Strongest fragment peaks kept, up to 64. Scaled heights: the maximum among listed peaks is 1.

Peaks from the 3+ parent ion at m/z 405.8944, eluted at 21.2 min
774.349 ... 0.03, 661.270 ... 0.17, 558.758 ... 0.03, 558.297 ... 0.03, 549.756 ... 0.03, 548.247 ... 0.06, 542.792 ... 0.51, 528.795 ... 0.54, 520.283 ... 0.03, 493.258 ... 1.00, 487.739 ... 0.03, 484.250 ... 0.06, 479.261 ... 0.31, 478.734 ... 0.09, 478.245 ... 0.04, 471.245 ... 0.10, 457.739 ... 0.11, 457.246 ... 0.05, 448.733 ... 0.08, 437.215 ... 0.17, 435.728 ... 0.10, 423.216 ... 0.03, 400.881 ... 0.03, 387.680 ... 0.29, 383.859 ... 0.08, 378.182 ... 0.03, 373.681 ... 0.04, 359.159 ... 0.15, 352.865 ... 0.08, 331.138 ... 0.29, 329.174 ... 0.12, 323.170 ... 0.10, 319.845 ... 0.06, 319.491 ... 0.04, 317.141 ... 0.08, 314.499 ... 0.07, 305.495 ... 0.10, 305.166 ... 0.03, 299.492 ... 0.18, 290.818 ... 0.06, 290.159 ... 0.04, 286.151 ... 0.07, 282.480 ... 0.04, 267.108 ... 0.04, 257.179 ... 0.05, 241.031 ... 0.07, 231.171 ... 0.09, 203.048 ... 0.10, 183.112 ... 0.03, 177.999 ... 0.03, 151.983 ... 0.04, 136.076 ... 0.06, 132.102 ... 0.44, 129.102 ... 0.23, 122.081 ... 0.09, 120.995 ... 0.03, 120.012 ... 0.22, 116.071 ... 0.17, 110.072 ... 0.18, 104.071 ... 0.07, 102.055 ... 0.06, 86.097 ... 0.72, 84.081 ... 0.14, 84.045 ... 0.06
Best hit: REHRPHTAVL
How sure: 99%
Modifications: none
Elemental formula: C52H86N20O14
Intensity explained: 41%
Bonds covered: 5 of 9
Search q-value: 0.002
Protein match: Tripartite motif-containing protein 26 (TRIM26, Q12899)
Measured neutral mass: 1214.661 Da
Residues whose order the peaks leave open: R1-E2, H3-R4, P5-T7
Fragment matches: 493.258 = b8²⁺ | 86.097 = immonium L/I | 542.792 = b9²⁺ | 132.102 = y1 | 110.072 = immonium H | 457.739 = b7²⁺ | 231.171 = y2 | 448.733 = b7-H2O²⁺ | 286.151 = b2 | 102.055 = immonium E | 484.250 = b8-H2O²⁺ | 84.045 = immonium E-H2O | 290.159 = b4²⁺ | 267.108 = internal EH

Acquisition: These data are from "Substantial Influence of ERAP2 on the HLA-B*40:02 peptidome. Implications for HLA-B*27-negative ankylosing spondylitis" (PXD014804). The sample was taken from Homo sapiens. The sample: strain: HMy2.C1R transfected with HLA-B*40:02; material: B lymphoblastoid cells; extract: HLA class I-bound peptides (W6/32 immunoaffinity, acid elution). Protease digestion: not performed. Acquisition details: instrument Q Exactive, fragmentation HCD.